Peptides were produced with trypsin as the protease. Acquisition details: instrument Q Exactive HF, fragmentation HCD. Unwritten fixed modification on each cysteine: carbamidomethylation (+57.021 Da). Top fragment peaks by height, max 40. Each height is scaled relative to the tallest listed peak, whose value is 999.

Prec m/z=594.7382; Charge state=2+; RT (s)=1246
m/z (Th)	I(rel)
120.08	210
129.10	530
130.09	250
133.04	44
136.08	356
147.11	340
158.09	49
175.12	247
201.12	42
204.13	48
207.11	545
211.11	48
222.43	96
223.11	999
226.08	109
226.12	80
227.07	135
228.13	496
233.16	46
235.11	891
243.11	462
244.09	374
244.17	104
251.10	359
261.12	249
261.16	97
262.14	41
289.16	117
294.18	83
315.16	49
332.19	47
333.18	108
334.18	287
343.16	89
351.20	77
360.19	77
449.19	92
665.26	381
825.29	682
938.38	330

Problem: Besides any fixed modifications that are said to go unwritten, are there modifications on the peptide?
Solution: Modifications to report: none.

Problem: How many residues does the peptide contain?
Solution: 9 residues in total.

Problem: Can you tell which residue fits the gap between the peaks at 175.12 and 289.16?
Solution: Spacing 114.04 -> asparagine (N), residue mass 114.04.

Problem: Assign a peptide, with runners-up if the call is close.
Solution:
1. SYICSECNR	0.99

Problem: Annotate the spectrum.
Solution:
immonium C(cam)	133.04
immonium Y	136.08
y1-NH3	158.09
y1	175.12
a2	223.11
b2	251.10
y2	289.16
y3	449.19
y5	665.26
y6	825.29
y7	938.38